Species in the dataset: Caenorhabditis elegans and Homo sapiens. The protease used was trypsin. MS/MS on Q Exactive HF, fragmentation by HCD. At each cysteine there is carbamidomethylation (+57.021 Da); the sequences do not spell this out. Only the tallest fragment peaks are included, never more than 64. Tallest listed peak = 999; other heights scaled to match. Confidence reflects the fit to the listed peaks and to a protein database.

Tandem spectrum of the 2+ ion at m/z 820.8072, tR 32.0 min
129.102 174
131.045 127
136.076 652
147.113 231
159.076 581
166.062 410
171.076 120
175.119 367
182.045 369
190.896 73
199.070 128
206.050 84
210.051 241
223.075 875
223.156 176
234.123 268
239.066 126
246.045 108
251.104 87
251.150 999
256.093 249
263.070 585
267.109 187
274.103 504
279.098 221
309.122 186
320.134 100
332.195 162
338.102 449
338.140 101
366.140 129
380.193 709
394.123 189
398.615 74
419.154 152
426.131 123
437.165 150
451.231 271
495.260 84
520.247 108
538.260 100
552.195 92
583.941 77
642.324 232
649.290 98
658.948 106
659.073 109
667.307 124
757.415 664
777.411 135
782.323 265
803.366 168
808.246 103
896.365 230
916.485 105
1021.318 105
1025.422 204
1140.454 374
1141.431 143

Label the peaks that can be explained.
223.075 -> y2, 338.102 -> y3, 251.150 -> b2, 380.193 -> b3, 451.231 -> b4, 538.260 -> b5, 667.307 -> b6, 782.323 -> b7, 896.365 -> b8, 1025.422 -> b9, 1140.454 -> b10, 159.076 -> y2-CH4SO, 274.103 -> y3-CH4SO, 437.165 -> y4-CH4SO, 552.195 -> y5-CH4SO, 520.247 -> b5-H2O, 649.290 -> b6-H2O, 223.156 -> a2, 394.123 -> int. DYD, 426.131 -> int. YDM[Oxidation], 136.076 -> Imm-Y

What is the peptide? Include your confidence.
IHEASEDNEDYDM[Oxidation]G 0.99

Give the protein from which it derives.
Serine/threonine-protein kinase akt-1 (akt-1, Q17941, Caenorhabditis elegans), residues 528 to 541.

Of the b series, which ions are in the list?
b2, b3, b4, b5, b6, b7, b8, b9 and b10.